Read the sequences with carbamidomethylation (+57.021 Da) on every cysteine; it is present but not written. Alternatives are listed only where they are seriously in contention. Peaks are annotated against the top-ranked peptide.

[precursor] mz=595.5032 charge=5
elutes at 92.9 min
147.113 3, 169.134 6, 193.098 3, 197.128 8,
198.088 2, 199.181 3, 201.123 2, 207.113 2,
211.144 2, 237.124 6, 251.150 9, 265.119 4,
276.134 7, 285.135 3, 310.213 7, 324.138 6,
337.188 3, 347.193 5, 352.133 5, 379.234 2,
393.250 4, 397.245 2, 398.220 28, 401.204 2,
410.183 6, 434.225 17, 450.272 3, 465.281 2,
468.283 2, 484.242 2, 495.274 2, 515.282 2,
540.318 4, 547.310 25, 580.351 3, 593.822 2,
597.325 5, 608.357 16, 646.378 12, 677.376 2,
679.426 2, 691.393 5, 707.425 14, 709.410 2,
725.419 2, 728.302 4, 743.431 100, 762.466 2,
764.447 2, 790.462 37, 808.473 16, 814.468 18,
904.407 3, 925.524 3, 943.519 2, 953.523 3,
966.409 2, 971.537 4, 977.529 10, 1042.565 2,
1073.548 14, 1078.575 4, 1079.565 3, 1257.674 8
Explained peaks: y1 +K (147.113), y8 (904.407), b10 (1073.548), b11++ +L (593.822), b12 +A (1257.674), b13-NH3++ (677.376)
Matches: {"GPLRPNHSVDLALSAIYQHGPEDFPDK": "60%"}
Measured neutral mass: 2972.480 Da
Further peaks fit a co-eluting peptide: IHFPLVTYAPVISAEK [z=3] - b2 (251.150), y3 (347.193), b3 (398.220), y4 (434.225), b4 (495.274), y5 (547.310), b5 (608.357), y6 (646.378), b6 (707.425), y7 (743.431), b7 (808.473), y8 (814.468), b8 (971.537), y9 (977.529), y10 (1078.575)

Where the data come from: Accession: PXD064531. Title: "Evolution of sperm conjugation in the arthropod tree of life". The sample was digested using trypsin. Instrument = Orbitrap Fusion Lumos.